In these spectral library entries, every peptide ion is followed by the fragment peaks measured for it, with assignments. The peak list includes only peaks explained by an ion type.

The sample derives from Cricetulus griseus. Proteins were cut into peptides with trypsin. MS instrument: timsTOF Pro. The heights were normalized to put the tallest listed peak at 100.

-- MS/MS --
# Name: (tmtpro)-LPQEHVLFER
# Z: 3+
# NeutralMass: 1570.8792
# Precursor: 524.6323
mz	Relative intensity	ion
110.0720	100	immonium H
120.0790	59	immonium F
390.3040	9	a1
395.1680	5	internal QEH
418.2970	29	b1
451.2230	5	y3
564.3110	13	y4
591.2880	3	internal PQEHV
615.4150	5	a3
663.3770	17	y5
772.4600	4	b4
800.4400	9	y6
929.4830	5	y7
Reliability: 0.99